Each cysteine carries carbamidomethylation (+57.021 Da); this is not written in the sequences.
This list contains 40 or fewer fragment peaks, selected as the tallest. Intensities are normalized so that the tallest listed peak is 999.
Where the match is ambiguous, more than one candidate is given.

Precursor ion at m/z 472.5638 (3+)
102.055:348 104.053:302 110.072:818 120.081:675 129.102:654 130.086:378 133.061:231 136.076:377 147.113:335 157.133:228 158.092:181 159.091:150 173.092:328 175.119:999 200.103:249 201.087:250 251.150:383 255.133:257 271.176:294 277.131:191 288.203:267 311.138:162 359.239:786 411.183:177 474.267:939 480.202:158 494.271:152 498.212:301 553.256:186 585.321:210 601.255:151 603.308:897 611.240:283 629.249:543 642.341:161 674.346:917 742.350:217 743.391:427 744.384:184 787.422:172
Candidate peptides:
1. LHCSMLAEDAIR, probability 99%
PTMs: only the fixed ones
Formula: C58H98N18O19S2
Calculated monoisotopic mass: 1414.6697 Da
Error: -0.1 ppm
Intensity explained: 62%
Bond coverage: 10 of 11
Peaks accounted for: immonium E (102.055), immonium M (104.053), immonium H (110.072), y(1)-NH3 (158.092), internal AE-CO (173.092), y(1) (175.119), internal AE (201.087), b(2) (251.150), y(2)-NH3 (271.176), y(2) (288.203), y(3) (359.239), b(3) (411.183), y(4) (474.267), b(4)-H2O (480.202), b(4) (498.212), a(5) (601.255), y(5) (603.308), b(5)-H2O (611.240), b(5) (629.249), y(6) (674.346)

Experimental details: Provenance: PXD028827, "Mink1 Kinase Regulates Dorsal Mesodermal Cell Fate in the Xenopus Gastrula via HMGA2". The sample derives from Xenopus tropicalis. Sample details: material: whole embryo lysate, soluble fraction; genotype: mink1 crispant; treatment: Cas9 with mink1 sgRNA injection; time: stage 12. The data come from LTQ Orbitrap Elite.